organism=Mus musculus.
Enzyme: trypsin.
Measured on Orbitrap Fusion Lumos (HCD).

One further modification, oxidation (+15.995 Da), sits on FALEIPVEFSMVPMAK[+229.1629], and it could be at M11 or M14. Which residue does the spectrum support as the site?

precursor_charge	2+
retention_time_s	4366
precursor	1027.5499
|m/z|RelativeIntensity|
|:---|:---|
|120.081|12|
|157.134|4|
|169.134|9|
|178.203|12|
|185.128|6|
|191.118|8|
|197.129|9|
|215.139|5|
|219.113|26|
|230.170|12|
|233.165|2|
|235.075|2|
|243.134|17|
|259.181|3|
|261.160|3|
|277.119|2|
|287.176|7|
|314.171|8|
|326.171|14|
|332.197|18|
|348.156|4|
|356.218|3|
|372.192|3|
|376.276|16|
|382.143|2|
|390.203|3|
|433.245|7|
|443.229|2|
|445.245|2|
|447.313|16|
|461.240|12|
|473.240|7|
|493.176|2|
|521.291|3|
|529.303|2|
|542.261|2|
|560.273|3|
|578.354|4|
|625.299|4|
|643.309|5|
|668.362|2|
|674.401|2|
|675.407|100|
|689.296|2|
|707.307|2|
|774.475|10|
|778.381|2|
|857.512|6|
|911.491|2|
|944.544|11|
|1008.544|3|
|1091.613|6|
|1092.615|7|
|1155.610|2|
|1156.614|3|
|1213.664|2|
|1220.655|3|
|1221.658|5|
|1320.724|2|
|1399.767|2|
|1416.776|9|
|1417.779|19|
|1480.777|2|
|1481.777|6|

It sits on M11: FALEIPVEFSM[+15.9949]VPMAK[+229.1629]. Judged by y3 at 578.354, y4 at 675.407 and y5 at 774.475, the fit is to M11 and not to M14.

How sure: 0.99
Peak annotations:
imm(F)	120.081
internal-AL-CO	157.134
internal-PV-CO	169.134
internal-AL	185.128
a2	191.118
internal-PV	197.129
internal-LE-CO	215.139
b2	219.113
cleaved tag	230.170
internal-SM[+15.9949]	235.075
internal-LE	243.134
internal-EF	277.119
internal-ALE	314.171
internal-PVE	326.171
b3	332.197
internal-LEI	356.218
y1	376.276
internal-FSM[+15.9949]	382.143
a4	433.245
b4-H2O	443.229
y2	447.313
b4	461.240
internal-PVEF	473.240
internal-PVEFS	560.273
y3	578.354
y4	675.407
internal-PVEFSM[+15.9949]	707.307
y5	774.475
y6-CH4SO	857.512
y7-CH4SO	944.544
y7	1008.544
y8-CH4SO	1091.613
y8-CH4SO 13C	1092.615
y8	1155.610
y8 13C	1156.614
y9-CH4SO	1220.655
y11-CH4SO	1416.776
y11	1480.777